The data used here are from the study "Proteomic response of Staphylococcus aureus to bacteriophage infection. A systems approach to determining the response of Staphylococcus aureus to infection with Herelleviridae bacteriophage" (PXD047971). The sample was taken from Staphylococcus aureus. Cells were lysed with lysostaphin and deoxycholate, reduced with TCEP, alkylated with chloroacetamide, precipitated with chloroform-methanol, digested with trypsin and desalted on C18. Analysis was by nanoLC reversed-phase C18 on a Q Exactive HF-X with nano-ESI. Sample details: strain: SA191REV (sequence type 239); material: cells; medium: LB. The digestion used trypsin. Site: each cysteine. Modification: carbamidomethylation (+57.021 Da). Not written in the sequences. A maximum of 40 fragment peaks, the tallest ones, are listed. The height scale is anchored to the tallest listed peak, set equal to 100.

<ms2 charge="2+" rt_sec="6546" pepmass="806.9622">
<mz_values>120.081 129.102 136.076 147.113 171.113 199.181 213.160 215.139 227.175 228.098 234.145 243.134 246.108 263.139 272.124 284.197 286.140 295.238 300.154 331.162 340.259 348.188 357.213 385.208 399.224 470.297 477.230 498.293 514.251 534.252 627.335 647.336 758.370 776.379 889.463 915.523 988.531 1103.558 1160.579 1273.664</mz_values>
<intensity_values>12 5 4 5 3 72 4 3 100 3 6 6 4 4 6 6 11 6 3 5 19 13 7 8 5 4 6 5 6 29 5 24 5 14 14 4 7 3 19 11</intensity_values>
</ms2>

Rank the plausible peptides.
ILILGDVLELGENSK [firm]

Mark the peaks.
129.102  y1-18
147.113  y1
171.113  int LG
199.181  a2
213.160  int VL
215.139  int LE-28
227.175  b2
234.145  y2
243.134  int LE
272.124  int GDV
284.197  int ILG
286.140  int LGD
300.154  int ELG
331.162  y3-17
340.259  b3
348.188  y3
385.208  int LGDV
399.224  int ILGD
477.230  y4
534.252  y5
647.336  y6
758.370  y7-18
776.379  y7
889.463  y8
988.531  y9
1103.558  y10
1160.579  y11
1273.664  y12

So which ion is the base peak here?
The signal at m/z 227.175 is annotated b2: the first 2 residues (IL), charge 1+.

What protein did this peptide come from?
UDP-N-acetylmuramoyl-tripeptide--D-alanyl-D-alanine ligase (murF_2, A0A380DWK3), residues 357 to 371 (other genes whose proteins hold it: 1).

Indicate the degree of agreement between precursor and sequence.
The theoretical value, m/z 806.9614, yields a relative error of +0.9 ppm.